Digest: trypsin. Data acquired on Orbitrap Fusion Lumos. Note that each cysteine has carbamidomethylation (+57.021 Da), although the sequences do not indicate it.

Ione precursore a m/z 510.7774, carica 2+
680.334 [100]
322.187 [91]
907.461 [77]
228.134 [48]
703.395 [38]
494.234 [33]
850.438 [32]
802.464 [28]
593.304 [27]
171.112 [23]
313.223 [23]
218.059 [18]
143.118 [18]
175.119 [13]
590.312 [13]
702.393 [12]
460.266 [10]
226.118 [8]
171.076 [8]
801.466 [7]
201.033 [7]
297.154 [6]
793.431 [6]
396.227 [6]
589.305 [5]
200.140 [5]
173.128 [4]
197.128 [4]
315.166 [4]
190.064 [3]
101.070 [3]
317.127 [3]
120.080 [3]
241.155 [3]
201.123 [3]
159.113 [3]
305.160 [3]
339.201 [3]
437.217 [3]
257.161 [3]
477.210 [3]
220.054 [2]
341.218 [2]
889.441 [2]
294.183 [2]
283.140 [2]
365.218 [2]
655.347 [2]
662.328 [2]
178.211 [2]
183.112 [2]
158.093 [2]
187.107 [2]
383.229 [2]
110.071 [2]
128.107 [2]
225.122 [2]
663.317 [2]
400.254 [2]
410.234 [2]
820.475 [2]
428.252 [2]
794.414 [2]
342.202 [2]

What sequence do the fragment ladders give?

The precursor ion at m/z 510.7774 carries charge 2+, so its neutral mass is 1019.540 Da.

y series, C-terminal residue first, counted from water plus a proton (19.018):
y1 175.119: +156.101 = R
y2 322.187: +147.068 = F
y3 437.217: +115.030 = D
y4 494.234: +57.017 = G
y5 593.304: +99.070 = V
y6 680.334: +87.030 = S
y8 850.438: +170.104 = a mass that would fit A + V, or G + L/I
y9 907.461: +57.023 = G
Interval from the last y ion to the full peptide (MH+): 113.09 = L/I

Start at 1.007 (a proton) and follow the b series from the N-terminus:
b2 171.112: +170.105 = a mass that would fit A + V, or G + L/I
b3 228.134: +57.022 = G
b4 341.218: +113.084 = L/I
b5 428.252: +87.034 = S

The sequence assigned to this spectrum is LGGLSVGDFR, and its computed mass is 1019.540 Da. The masses do not tell L from I, so that choice is not read from the ladders.

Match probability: 99%
Marked peaks:
mz,ion
175.119,y1 +R
322.187,y2 +F
437.217,y3 +D
494.234,y4 +G
593.304,y5 +V
297.154,y5^2
680.334,y6 +S
850.438,y8 +GL
907.461,y9 +G
171.112,b2 +LG
228.134,b3 +G
341.218,b4 +L
428.252,b5 +S
158.093,y1-NH3
305.160,y2-NH3
477.210,y4-NH3
662.328,y6-H2O
143.118,a2
200.140,a3
313.223,a4
400.254,a5
159.113,internal-SV-CO
173.128,internal-LS-CO
183.112,internal-LS-H2O
187.107,internal-SV
201.123,internal-LS
315.166,internal-GGLS
120.080,imm F
Another precursor seems to contribute: GCVLEWVR, charge 2, m/z 509.76; its peaks: b2 218.059, b3 317.127, y3 460.266, y4 589.305, y5 702.393